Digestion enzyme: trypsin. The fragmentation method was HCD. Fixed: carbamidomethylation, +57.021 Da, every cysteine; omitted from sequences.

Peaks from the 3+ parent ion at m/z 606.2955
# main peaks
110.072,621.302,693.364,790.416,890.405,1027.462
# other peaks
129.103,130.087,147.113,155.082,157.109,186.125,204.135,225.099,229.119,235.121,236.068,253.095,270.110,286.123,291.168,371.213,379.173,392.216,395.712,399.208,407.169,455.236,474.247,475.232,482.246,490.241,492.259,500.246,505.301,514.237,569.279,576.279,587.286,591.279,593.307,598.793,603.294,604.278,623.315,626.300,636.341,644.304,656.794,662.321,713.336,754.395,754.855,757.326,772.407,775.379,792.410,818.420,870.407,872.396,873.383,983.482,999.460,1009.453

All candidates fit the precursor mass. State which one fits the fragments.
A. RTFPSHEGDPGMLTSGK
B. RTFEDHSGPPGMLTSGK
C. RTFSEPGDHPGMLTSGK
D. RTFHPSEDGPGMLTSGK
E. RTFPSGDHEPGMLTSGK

C fits best.

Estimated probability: 99%
Annotated peaks: 110.072 = immonium H; 129.103 = y1-H2O; 130.087 = y1-NH3; 147.113 = y1; 155.082 = int(PG); 186.125 = y2-H2O; 204.135 = y2; 225.099 = int(DH-CO); 235.121 = int(HP); 253.095 = int(DH); 270.110 = int(PGD); 286.123 = int(PGM); 291.168 = y3; 392.216 = y4; 395.712 = y8^2+; 399.208 = int(PGML); 407.169 = int(PGDH); 455.236 = y9-H2O^2+; 474.247 = b4-H2O; 475.232 = b4-NH3; 492.259 = b4; 505.301 = y5; 514.237 = b9^2+; 587.286 = int(PGMLTS); 591.279 = b11^2+; 593.307 = a5; 598.793 = y12^2+; 603.294 = b5-H2O; 604.278 = b5-NH3; 621.302 = b5; 636.341 = y6; 656.794 = b12^2+; 693.364 = y7; 713.336 = b13^2+; 754.855 = b14-H2O^2+; 772.407 = y8-H2O; 775.379 = b7; 790.416 = y8; 872.396 = b8-H2O; 873.383 = b8-NH3; 890.405 = b8; 1009.453 = b9-H2O; 1027.462 = b9